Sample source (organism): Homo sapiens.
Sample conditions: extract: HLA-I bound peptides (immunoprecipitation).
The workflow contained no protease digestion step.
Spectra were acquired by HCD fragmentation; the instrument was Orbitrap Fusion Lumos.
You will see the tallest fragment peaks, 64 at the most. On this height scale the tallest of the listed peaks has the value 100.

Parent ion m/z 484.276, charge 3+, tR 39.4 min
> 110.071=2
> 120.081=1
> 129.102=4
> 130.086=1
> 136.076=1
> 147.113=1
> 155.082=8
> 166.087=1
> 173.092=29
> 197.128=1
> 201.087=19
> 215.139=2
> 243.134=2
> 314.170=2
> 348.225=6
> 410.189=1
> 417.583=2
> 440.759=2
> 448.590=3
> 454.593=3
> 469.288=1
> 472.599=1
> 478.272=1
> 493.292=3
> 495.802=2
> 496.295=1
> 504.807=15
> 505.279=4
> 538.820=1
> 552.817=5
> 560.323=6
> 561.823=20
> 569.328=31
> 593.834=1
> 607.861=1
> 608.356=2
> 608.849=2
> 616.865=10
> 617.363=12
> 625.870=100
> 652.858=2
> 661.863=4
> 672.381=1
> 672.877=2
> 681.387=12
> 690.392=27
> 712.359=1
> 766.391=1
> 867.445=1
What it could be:
* AELEALERRVHK, 99%
PTMs: none
Chemical formula: C62H107N21O19
Theoretical neutral mass: 1449.8052 Da
Explained intensity: 80%
Backbone bonds with an ion: 7 of 11
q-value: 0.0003
Source protein: Phosphoenolpyruvate carboxykinase [GTP], mitochondrial (PCK2, Q16822)
Organism: Homo sapiens
Observed mass: 1449.806 Da
Fragment ions: imm(H) (110.071) | y1-18 (129.102) | y1-17 (130.086) | y1 (147.113) | a2 (173.092) | b2 (201.087) | internal EL-28 (215.139) | internal EL (243.134) | b3 (314.170) | y5^2 (348.225) | y10^3 (417.583) | y7^2 (469.288) | p-18^3 (478.272) | y8-18^2 (495.802) | y8-17^2 (496.295) | y8^2 (504.807) | y9-18^2 (560.323) | y9^2 (569.328) | y10-18^2 (616.865) | y10-17^2 (617.363) | y10^2 (625.870) | b11^2 (652.858) | y11-18^2 (681.387) | y11^2 (690.392)